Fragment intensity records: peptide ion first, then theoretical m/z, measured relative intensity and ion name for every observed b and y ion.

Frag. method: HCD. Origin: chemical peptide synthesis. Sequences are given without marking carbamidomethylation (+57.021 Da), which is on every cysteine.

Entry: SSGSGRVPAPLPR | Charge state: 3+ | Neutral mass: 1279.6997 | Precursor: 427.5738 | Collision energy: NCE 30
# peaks
175.0713=11 b2
175.1190=3 y1
241.6579=7 y4++
272.1717=7 y2
316.1616=1 b7++
325.7029=1 y6++
364.6879=1 b8++
385.2558=2 y3
453.2876=1 y8++
481.7983=7 y9++
482.3085=26 y4
525.3143=17 y10++
532.2474=2 b6
553.3456=6 y5
553.8251=100 y11++
597.3411=30 y12++
631.3158=2 b7
650.3984=13 y6
749.4669=3 y7
799.4057=2 b9

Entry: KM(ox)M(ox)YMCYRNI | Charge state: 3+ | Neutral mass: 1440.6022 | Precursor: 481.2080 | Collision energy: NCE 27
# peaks
132.1019=19 y1
402.2459=12 y3
423.1730=18 b3
565.3093=56 y4
586.2364=70 b4
655.7610=8 b9++
717.2769=19 b5
725.3399=100 y5
856.3804=8 y6

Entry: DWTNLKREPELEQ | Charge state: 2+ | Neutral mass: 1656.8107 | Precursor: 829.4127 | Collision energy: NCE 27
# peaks
147.0764=23 y1
276.1190=9 y2
302.1135=36 b2
389.2031=6 y3
403.1612=14 b3
517.2042=10 b4
571.3142=3 y9++
615.2985=24 y5
628.3357=12 y10++
630.2882=19 b5
635.3148=16 b10++
678.8595=38 y11++
691.8568=34 b11++
744.3410=5 y6
756.3781=100 b12++
771.8992=90 y12++
900.4421=33 y7
914.4843=13 b7
1028.5371=28 y8
1043.5269=27 b8
1141.6212=9 y9
1255.6641=9 y10
1269.6222=9 b10
1356.7118=9 y11
1382.7063=5 b11
1511.7489=4 b12